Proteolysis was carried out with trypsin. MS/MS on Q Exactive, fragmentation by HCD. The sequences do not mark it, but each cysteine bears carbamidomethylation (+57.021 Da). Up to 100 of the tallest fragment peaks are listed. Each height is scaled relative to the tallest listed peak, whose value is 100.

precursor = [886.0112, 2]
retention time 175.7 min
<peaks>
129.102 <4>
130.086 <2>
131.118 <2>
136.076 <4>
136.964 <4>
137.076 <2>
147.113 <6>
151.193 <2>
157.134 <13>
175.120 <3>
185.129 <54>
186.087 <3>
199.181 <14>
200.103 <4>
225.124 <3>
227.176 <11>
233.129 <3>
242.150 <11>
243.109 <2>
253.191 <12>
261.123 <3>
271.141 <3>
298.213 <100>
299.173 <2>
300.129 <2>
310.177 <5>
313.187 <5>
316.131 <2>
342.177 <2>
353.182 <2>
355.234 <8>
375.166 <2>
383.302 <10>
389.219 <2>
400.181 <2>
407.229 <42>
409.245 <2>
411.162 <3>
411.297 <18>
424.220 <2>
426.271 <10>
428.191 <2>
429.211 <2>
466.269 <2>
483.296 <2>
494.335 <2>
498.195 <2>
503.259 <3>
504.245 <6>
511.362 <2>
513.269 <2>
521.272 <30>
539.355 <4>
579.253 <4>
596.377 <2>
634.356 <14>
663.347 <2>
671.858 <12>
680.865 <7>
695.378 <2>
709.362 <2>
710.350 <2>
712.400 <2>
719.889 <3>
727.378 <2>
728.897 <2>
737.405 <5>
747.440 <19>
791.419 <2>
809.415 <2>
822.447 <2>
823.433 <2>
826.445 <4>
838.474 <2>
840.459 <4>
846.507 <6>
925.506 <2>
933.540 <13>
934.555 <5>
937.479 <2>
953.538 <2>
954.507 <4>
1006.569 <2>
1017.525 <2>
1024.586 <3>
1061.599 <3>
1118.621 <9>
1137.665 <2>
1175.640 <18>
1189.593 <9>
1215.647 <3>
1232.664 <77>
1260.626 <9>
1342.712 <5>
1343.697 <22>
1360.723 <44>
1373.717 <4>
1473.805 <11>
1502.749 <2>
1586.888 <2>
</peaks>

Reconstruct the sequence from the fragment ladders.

The precursor ion at m/z 886.0112 carries charge 2+, so its neutral mass is 1770.008 Da.

y ions in order from the C-terminus, measured from water plus a proton (19.018):
y1 147.113: +128.095 = K
y2 310.177: +163.064 = Y
y3 407.229: +97.052 = P
y4 521.272: +114.043 = N
y5 634.356: +113.084 = L/I
y6 747.440: +113.084 = L/I
y7 846.507: +99.067 = V
y8 933.540: +87.033 = S
y9 1061.599: +128.059 = Q
y10 1118.621: +57.022 = G
y11 1175.640: +57.019 = G
y12 1232.664: +57.024 = G
y13 1360.723: +128.059 = Q
y14 1473.805: +113.082 = L/I
y15 1586.888: +113.083 = L/I
Delta mass, final y ion to intact peptide (MH+): 184.13 = a gap that may be A + L/I (this step gives no order)

b ions, from the N-terminus, starting at a proton (1.007):
b2 185.129: +184.122 = a gap that may be A + L/I (this step gives no order)
b3 298.213: +113.084 = L/I
b4 411.297: +113.084 = L/I
b5 539.355: +128.058 = Q
b6 596.377: +57.022 = G
b 838.474: +242.097 = a gap that may be N + Q (this step gives no order)
b 925.506: +87.032 = S
b 1024.586: +99.080 = V
b 1137.665: +113.079 = L/I

That gives [gap 184.122]LLQGGGQSVLLNPYK; these steps do not settle the rest. L stands for leucine or isoleucine, which have the same mass.

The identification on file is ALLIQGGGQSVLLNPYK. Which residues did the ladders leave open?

AL accounts for the 184.122 gap (calc. 184.121).
Calculated mass 1770.004 Da; observed 1770.008 Da.

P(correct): 0.99
Annotation:
298.213: b3
1232.664: y12
185.129: b2
1360.723: y13
407.229: y3
521.272: y4
1343.697: y13-17
747.440: y6
411.297: b4
1175.640: y11
199.181: internal LL-28
634.356: y5
157.134: a2
933.540: y8
671.858: y13-18^2
242.150: internal IQ
227.176: internal LL
1473.805: y14
383.302: a4
1118.621: y10
355.234: internal LIQ
680.865: y13^2
147.113: y1
504.245: y4-17
846.507: y7
310.177: y2
1342.712: y13-18
737.405: y14^2
539.355: b5
136.076: immonium Y
129.102: y1-18
1215.647: y12-17
186.087: internal QG
1061.599: y9
503.259: y4-18
233.129: internal PY-28
261.123: internal PY
1024.586: b11
1137.665: b12
838.474: b9
596.377: b6
130.086: y1-17
1586.888: y15
299.173: internal IQG
1006.569: b11-18
300.129: internal QGGG
925.506: b10
728.897: y14-17^2
389.219: y3-18
375.166: internal NPY
243.109: internal QGG
511.362: a5